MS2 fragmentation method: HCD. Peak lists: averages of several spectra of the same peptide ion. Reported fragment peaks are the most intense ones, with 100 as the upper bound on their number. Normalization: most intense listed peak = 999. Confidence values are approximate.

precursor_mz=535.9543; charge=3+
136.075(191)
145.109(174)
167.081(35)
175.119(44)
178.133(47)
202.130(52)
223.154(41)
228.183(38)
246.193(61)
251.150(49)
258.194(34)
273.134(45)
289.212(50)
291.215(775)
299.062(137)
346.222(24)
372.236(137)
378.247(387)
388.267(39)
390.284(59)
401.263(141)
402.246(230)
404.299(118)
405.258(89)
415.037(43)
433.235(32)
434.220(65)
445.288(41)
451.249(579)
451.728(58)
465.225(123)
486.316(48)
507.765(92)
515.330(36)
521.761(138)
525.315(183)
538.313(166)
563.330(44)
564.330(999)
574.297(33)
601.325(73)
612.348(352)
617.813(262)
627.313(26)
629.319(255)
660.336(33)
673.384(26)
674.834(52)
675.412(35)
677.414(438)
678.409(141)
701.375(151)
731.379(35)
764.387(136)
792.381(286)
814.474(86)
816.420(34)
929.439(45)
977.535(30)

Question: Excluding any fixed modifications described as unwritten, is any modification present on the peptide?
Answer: Yes, it bears an iTRAQ 4-plex tag on the N-terminus, carbamidomethylation on C4, carbamidomethylation on C9 and an iTRAQ 4-plex tag on K10.

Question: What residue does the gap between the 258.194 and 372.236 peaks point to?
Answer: The gap amounts to 114.042; the matching residue is asparagine (N) at residue mass 114.043.

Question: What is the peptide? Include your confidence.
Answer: (itraq4)-INPC(cam)YHIIC(cam)K(itraq4), probability 0.99

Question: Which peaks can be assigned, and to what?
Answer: immonium Y at 136.075 | cleaved tag at 145.109 | internal HI-CO at 223.154 | internal HI at 251.150 | b1 at 258.194 | y1 at 291.215 | b2 at 372.236 | y2-H2O at 433.235 | y2-NH3 at 434.220 | y2 at 451.249 | b6++ at 465.225 | b7++ at 521.761 | y3 at 564.330 | a4 at 601.325 | y8++ at 617.813 | b4 at 629.319 | y9++ at 674.834 | y4 at 677.414 | y4 13C at 678.409 | a5 at 764.387 | b5 at 792.381 | y5 at 814.474 | b6 at 929.439 | y6 at 977.535

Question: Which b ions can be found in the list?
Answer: b1, b2, b4, b5, b6 and b7.